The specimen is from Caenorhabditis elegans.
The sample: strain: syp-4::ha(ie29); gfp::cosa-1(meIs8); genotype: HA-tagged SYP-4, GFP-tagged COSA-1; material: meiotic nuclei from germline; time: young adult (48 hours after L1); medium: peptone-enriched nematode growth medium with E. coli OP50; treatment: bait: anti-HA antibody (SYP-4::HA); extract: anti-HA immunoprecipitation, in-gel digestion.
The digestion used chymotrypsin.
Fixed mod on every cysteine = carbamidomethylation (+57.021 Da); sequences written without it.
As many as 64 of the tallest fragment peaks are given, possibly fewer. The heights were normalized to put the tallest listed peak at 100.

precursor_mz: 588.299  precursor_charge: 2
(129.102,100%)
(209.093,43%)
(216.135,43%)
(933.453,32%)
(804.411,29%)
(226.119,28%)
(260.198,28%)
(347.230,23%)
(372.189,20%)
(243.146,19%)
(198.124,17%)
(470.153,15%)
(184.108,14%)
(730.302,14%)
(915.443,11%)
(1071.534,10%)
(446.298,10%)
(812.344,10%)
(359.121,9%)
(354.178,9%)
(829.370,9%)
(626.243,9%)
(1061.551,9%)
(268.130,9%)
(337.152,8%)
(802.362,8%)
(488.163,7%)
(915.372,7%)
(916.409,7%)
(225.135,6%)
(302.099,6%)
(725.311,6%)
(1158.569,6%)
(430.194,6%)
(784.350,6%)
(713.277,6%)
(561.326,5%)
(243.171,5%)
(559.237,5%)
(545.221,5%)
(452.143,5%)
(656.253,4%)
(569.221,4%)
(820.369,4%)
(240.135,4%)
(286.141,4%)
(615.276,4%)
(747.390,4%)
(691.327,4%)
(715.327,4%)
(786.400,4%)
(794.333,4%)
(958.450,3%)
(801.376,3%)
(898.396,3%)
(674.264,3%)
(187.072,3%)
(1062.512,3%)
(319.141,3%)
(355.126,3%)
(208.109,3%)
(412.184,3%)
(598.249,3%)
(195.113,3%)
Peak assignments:
  260.198 y2+
  347.230 y3+
  446.298 y4+
  561.326 y5+
  747.390 y7+
  804.411 y8+
  933.453 y9+
  1061.551 y10+
  243.146 b2+
  372.189 b3+
  615.276 b6+
  730.302 b7+
  829.370 b8+
  916.409 b9+
  243.171 y2-NH3+
  786.400 y8-H2O+
  915.443 y9-H2O+
  225.135 b2-H2O+
  226.119 b2-NH3+
  354.178 b3-H2O+
  412.184 b4-NH3+
  598.249 b6-NH3+
  713.277 b7-NH3+
  812.344 b8-NH3+
  898.396 b9-H2O+
  801.376 a8+
  187.072 internal-EG
  198.124 internal-SK-H2O
  216.135 internal-SK
  302.099 internal-GED
  359.121 internal-GGED
Possible identities:
#1 NKEGGEDVSKL - 99%
Mods: none
Formula: C48H82N14O20
Backbone bonds with an ion: 8 of 10
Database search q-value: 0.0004
Protein: Probable elongation factor 1-beta/1-delta 2 (eef-1B.2, Q9U2H9)
Species: Caenorhabditis elegans
Measured neutral mass: 1174.583 Da